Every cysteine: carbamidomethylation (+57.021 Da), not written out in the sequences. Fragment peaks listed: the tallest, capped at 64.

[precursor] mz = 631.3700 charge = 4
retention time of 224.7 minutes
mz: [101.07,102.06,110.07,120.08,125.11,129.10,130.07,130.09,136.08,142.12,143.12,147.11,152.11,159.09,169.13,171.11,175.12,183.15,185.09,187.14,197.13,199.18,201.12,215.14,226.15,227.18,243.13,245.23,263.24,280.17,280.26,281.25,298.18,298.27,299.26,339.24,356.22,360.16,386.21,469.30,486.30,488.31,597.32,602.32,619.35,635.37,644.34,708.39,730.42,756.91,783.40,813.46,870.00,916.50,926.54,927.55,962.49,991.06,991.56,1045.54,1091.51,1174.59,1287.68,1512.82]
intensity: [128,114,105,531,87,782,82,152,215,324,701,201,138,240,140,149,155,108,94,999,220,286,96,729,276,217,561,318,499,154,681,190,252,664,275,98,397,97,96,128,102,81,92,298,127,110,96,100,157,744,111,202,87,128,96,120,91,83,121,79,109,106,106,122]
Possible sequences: {"LTTLIELLLPKLEEWKAQQQK": "99%"}
PTMs: none; Elemental formula: C117H196N28O33; Intensity explained: 47%; Neutral mass: 2521.451 Da; Order not shown by the fragments: L1-T2, T3-I5, A17-Q20
Assigned peaks: y1 = 147.11 | y5 = 602.32 | y6 = 730.42 | y7 = 916.50 | y8 = 1045.54 | y9 = 1174.59 | y10 = 1287.68 | y10++ = 644.34 | y11++ = 708.39 | y12 = 1512.82 | y12++ = 756.91 | y13++ = 813.46 | y14++ = 870.00 | y15++ = 926.54 | y16++ = 991.06 | b2 = 215.14 | y1-H2O = 129.10 | y1-NH3 = 130.09 | y3-NH3 = 386.21 | b2-H2O = 197.13 | b3-H2O = 298.18 | a2 = 187.14 | int. LPK = 339.24 | int. LIE = 356.22 | int. LIEL = 469.30 | int. PKLEE = 597.32 | immonium Q = 101.07 | immonium E = 102.06 | immonium W = 159.09 | y16++ isotope = 991.56

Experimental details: Organism(s): Homo sapiens. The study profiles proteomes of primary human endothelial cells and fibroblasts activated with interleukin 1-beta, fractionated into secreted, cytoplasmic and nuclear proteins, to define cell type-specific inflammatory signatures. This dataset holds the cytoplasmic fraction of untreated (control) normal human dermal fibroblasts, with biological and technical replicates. Conditions of this sample: material: primary fibroblasts; treatment: untreated control; extract: cytoplasmic fraction; method: LC-MS/MS data-dependent, Q Exactive, label-free. The proteins were cleaved with trypsin. Fragmentation | HCD.